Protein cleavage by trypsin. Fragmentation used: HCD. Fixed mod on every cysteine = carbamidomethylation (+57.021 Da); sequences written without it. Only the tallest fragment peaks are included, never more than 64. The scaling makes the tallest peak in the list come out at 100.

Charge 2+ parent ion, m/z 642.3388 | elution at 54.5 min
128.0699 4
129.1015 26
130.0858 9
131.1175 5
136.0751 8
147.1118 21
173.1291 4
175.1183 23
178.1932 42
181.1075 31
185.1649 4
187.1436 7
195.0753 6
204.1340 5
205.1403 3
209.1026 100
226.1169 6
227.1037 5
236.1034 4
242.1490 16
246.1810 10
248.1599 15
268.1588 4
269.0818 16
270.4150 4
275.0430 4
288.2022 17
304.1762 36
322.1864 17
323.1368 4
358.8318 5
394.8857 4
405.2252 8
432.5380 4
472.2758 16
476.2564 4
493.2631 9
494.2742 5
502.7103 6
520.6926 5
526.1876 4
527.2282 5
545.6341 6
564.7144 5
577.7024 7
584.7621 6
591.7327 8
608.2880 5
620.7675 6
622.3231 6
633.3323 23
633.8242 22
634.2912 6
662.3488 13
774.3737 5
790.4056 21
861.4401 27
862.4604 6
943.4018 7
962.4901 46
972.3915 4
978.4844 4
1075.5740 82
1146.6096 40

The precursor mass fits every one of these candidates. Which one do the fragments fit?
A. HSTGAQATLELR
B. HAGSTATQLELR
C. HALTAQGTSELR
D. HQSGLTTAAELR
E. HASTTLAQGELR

Choice C (HALTAQGTSELR).

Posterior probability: 0.99
Explained peaks: 175.1183: y1 | 181.1075: a2 | 209.1026: b2 | 288.2022: y2 | 304.1762: b3-18 | 322.1864: b3 | 405.2252: b4-18 | 476.2564: b5-18 | 494.2742: b5 | 622.3231: b6 | 633.3323: prec-18(2+) | 633.8242: prec-17(2+) | 662.3488: y6 | 790.4056: y7 | 861.4401: y8 | 962.4901: y9 | 1075.5740: y10 | 1146.6096: y11